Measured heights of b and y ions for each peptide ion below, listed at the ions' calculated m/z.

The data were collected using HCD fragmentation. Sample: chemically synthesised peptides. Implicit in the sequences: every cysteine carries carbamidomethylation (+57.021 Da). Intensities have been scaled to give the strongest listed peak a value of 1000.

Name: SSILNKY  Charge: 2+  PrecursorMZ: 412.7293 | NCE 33
175.0713 (690)[b2] 182.0812 (530)[y1] 288.1554 (100)[b3] 310.1761 (1000)[y2] 325.6972 (30)[y5++] 401.2395 (20)[b4]
424.2191 (760)[y3] 537.3031 (940)[y4] 650.3872 (320)[y5] 737.4192 (80)[y6]

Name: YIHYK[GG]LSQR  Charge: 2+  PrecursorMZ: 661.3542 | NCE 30
175.1190 (40)[y1] 390.2096 (60)[y3] 414.2136 (220)[b3] 503.2936 (90)[y4] 523.2805 (1000)[y7++] 577.2769 (30)[b4]
579.8226 (90)[y8++] 745.4315 (220)[y5] 819.4148 (20)[b5] 908.4948 (460)[y6] 932.4988 (30)[b6] 1045.5537 (240)[y7]

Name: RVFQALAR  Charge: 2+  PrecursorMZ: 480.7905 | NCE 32
175.1190 (1000)[y1] 246.1561 (90)[y2] 256.1768 (40)[b2] 266.1555 (110)[b4++] 301.6741 (110)[b5++] 358.2161 (50)[b6++]
359.2401 (20)[y3] 403.2452 (40)[b3] 430.2773 (120)[y4] 531.3038 (210)[b4] 558.3358 (120)[y5] 602.3409 (630)[b5]
705.4042 (560)[y6] 715.4250 (500)[b6] 786.4621 (570)[b7] 804.4727 (600)[y7]

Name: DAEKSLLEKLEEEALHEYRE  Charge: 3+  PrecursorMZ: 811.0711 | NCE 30
148.0604 (333)[y1] 187.0713 (333)[b2] 316.1139 (222)[b3] 367.1668 (333)[y5++] 459.2274 (222)[y7++] 467.2249 (333)[y3]
531.2409 (111)[b5] 588.2700 (111)[y9++] 596.2675 (333)[y4] 628.8403 (111)[b11++] 709.3333 (222)[y11++] 733.3264 (778)[y5]
757.4091 (111)[b7] 773.3808 (333)[y12++] 793.4014 (333)[b14++] 837.9021 (333)[y13++] 846.4105 (333)[y6] 886.4517 (222)[b8]
894.4442 (444)[y14++] 917.4476 (333)[y7] 918.4729 (222)[b16++] 950.9862 (222)[y15++] 982.9942 (111)[b17++] 994.5022 (1000)[y16++]
1046.4901 (222)[y8] 1058.5497 (222)[y17++] 1175.5327 (222)[y9] 1304.5753 (111)[y10]

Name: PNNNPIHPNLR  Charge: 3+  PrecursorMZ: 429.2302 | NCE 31
175.1190 (170)[y1] 212.1030 (140)[b2] 250.1530 (110)[y4++] 288.2030 (50)[y2] 318.6824 (170)[y5++] 326.1459 (50)[b3]
375.2245 (10)[y6++] 394.1959 (30)[b7++] 402.2459 (60)[y3] 423.7509 (220)[y7++] 440.1888 (260)[b4] 480.7723 (70)[y8++]
499.2987 (1000)[y4] 537.2416 (120)[b5] 537.7938 (60)[y9++] 594.8152 (140)[y10++] 636.3576 (430)[y5] 650.3256 (70)[b6]
749.4417 (40)[y6] 846.4944 (190)[y7] 960.5374 (30)[y8]

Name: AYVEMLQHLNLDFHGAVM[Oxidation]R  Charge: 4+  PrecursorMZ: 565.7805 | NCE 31
175.1190 (110)[y1] 235.1077 (1000)[b2] 322.1544 (20)[y2] 334.1761 (100)[b3] 343.6738 (440)[y6++] 417.2080 (580)[y7++]
421.2228 (20)[y3] 463.2187 (20)[b4] 474.7214 (70)[y8++] 475.9067 (110)[y12+++] 492.2599 (30)[y4] 531.2635 (40)[y9++]
549.2814 (680)[y5] 556.2876 (310)[y14+++] 588.2849 (180)[y10++] 599.9678 (320)[y15+++] 600.2975 (350)[b10++] 642.9819 (440)[y16+++]
644.8270 (270)[y11++] 676.0048 (570)[y17+++] 686.3403 (220)[y6] 713.3564 (470)[y12++] 714.3530 (220)[b12++] 730.3592 (70)[y18+++]
777.3857 (150)[y13++] 833.4087 (100)[y7] 833.9277 (150)[y14++] 899.4480 (230)[y15++] 948.4356 (60)[y8] 963.9693 (60)[y16++]
1175.5626 (80)[y10] 1288.6467 (30)[y11]

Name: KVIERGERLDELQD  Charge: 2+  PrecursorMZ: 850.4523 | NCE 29
228.1707 (20)[b2] 262.1034 (60)[y2] 375.1874 (20)[y3] 470.2973 (30)[b4] 484.7854 (40)[b8++] 541.3275 (50)[b9++]
598.8409 (1000)[b10++] 615.8073 (140)[y10++] 626.3984 (60)[b5] 663.3622 (270)[b11++] 680.3286 (20)[y11++] 719.9042 (140)[b12++]
736.8706 (50)[y12++] 783.9335 (620)[b13++] 786.4048 (40)[y13++] 812.4625 (90)[b7] 888.4421 (100)[y7] 968.5636 (20)[b8]
1074.5062 (60)[y9]

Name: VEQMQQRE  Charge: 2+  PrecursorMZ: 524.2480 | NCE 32
229.1183 (340)[b2] 304.1616 (120)[y2] 357.1768 (240)[b3] 432.2201 (190)[y3] 560.2787 (400)[y4] 691.3192 (670)[y5]
819.3777 (1000)[y6] 948.4203 (350)[y7]

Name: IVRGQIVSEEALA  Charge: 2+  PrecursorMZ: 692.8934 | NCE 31
203.1390 (370)[y2] 213.1598 (40)[b2] 274.1761 (40)[y3] 334.2161 (20)[b6++] 369.2609 (50)[b3] 383.7503 (70)[b7++]
403.2187 (20)[y4] 427.2664 (60)[b8++] 491.7876 (210)[b9++] 554.3409 (100)[b5] 556.3090 (610)[b10++] 591.8275 (170)[b11++]
636.3513 (20)[y12++] 667.4250 (270)[b6] 766.4934 (750)[b7] 853.5254 (170)[b8] 982.5680 (270)[b9] 1111.6106 (360)[b10]
1182.6477 (1000)[b11]